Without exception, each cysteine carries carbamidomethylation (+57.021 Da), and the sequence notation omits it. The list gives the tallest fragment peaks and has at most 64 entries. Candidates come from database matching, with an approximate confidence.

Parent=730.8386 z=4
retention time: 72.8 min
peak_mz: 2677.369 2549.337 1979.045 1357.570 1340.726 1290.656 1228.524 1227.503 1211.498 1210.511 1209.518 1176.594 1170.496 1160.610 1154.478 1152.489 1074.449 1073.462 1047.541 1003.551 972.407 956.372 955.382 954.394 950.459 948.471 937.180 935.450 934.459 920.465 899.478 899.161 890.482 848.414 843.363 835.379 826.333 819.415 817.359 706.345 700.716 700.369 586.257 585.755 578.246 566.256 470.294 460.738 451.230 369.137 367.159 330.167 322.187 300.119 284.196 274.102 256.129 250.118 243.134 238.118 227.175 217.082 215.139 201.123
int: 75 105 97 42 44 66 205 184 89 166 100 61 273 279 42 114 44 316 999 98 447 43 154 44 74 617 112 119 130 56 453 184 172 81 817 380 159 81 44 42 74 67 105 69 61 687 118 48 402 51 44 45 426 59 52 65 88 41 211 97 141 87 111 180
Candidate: LSDDFKEIVIESTSEGPTENYDEFR
Certainty: 99%
Modified residues: none
Elemental formula: C127H190N30O49
Monoisotopic mass: 2919.3298 Da
Backbone bonds with an ion: 15 of 24
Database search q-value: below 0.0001
From protein: Cofilin (SMACR_12757, A0A8S9A0L3)
Neutral mass: 2919.325 Da
Residues whose order the peaks leave open: L1-S2, D3-F5, E11-E15, N20-Y21, F24-R25
Fragment annotation:
y2	322.19
y3	451.23
y4	566.26
y6	843.36
y7	972.41
y8	1073.46
y9	1170.50
y9++	585.76
y10	1227.50
b2	201.12
b5	578.25
b6	706.35
b7	835.38
b8	948.47
b9	1047.54
b10	1160.61
y6-NH3	826.33
y7-H2O	954.39
y7-NH3	955.38
y9-H2O	1152.49
y10-H2O	1209.52
y10-NH3	1210.51
b7-H2O	817.36
int(EI-CO)	215.14
int(ES)	217.08
int(GPT-H2O)	238.12
int(EI)	243.13
int(GPT)	256.13
int(SEG)	274.10
int(IES)	330.17
int(KEIV)	470.29

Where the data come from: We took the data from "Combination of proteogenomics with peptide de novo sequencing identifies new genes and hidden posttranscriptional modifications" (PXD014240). Material from Sordaria macrospora was analysed. The sample: strain: R19027 (wild type); genotype: wild type; genome: PRJNA391581; material: mycelium; time: 7 days; medium: BMM liquid medium; method: trypsin digestion, pH 8. Digestion of the proteins employed trypsin.